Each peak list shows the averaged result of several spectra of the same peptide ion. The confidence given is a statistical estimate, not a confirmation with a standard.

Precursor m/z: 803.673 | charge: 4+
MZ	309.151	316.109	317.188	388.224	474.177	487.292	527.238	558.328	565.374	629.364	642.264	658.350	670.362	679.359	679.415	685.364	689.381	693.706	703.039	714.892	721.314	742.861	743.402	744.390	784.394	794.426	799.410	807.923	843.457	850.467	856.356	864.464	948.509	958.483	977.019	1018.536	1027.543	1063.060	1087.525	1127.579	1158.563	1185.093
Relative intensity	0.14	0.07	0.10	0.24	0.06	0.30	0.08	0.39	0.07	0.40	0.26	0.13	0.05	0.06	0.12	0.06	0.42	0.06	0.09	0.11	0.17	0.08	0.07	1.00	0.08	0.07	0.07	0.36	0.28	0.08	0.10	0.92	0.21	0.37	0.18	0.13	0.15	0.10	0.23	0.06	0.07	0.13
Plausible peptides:
* RLPVVNPTTEAHIGEIPAGTAEDVDAAVAAAR, probability 99%
PTMs: none | Elemental formula: C138H227N41O47 | Intensity explained: 80% | Backbone bonds with an ion: 19 of 31
Ions assigned: y8 at 744.390, b16²⁺ at 864.464, y7 at 629.364, y6 at 558.328, y10 at 958.483, b15²⁺ at 807.923, y5 at 487.292, y9 at 843.457, y4 at 388.224, y11 at 1087.525, b18²⁺ at 948.509, b19²⁺ at 977.019, b20²⁺ at 1027.543, b12²⁺ at 658.350, b23²⁺ at 1185.093, b20-H2O²⁺ at 1018.536, b6 at 679.415, b13²⁺ at 714.892, y3 at 317.188, b21²⁺ at 1063.060, y16²⁺ at 742.861, internal PAGTAE at 527.238, y12 at 1158.563, b14²⁺ at 743.402, internal AED at 316.109, b5 at 565.374, y17²⁺ at 799.410, b20³⁺ at 685.364, b22²⁺ at 1127.579

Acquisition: The sample was obtained from Zea mays. Fragmentation: CID.